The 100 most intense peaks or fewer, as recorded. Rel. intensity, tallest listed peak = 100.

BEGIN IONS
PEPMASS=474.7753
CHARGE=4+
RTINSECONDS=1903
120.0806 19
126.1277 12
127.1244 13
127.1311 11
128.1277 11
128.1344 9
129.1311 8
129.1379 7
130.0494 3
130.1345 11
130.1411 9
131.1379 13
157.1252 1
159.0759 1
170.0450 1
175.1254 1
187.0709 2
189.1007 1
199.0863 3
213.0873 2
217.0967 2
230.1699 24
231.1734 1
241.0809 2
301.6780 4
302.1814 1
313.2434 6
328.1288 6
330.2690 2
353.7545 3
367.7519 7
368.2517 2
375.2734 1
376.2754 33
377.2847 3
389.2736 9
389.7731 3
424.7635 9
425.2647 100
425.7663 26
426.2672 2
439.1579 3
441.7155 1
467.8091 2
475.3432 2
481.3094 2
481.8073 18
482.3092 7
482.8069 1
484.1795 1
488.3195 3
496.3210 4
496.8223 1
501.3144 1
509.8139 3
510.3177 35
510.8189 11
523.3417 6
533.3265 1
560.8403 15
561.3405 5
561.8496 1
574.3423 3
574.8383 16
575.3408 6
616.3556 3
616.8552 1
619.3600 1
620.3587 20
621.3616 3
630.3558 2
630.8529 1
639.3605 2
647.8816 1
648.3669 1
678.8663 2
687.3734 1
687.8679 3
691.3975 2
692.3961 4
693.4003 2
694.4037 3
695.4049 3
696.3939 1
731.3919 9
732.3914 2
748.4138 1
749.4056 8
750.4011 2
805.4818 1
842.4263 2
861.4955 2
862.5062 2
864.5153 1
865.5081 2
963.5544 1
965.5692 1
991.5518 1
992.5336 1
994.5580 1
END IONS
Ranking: {"(tmt)-FK(tmt)DLGEE(-h2o)NFK(tmt)": "80%", "anything else": "20%"}
Ion assignments: 120.0806 immonium F; 126.1277 reporter ion; 127.1244 reporter ion; 127.1311 reporter ion; 128.1277 reporter ion; 128.1344 reporter ion; 129.1311 reporter ion; 129.1379 reporter ion; 130.1345 reporter ion; 130.1411 reporter ion; 131.1379 reporter ion; 159.0759 GE-CO internal; 187.0709 GE internal; 213.0873 EE(-h2o)-CO internal; 230.1699 whole tag; 231.1734 whole tag+i; 241.0809 EE(-h2o) internal; 367.7519 b(2)^2; 368.2517 b(2)^2+i; 376.2754 y(1); 425.2647 b(3)^2; 425.7663 b(3)^2+i; 426.2672 b(3)^2+2i; 481.8073 b(4)^2; 482.3092 b(4)^2+i; 482.8069 b(4)^2+2i; 501.3144 b(5)-H2O^2; 510.3177 b(5)^2; 510.8189 b(5)^2+i; 523.3417 y(2); 574.8383 b(6)^2; 575.3408 b(6)^2+i; 620.3587 y(3)-NH3; 621.3616 y(3)-NH3+i; 630.3558 b(7)^2; 630.8529 b(7)^2+i; 678.8663 b(8)-NH3^2; 687.3734 b(8)^2; 731.3919 y(4)-NH3; 732.3914 y(4)-NH3+i; 748.4138 y(4)

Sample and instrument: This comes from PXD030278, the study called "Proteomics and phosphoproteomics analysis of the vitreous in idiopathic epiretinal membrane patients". Sample organism: Homo sapiens. Sample details: material: vitreous humor. Peptides were generated by digestion with trypsin. Spectra from Orbitrap Exploris 480, fragmentation method HCD.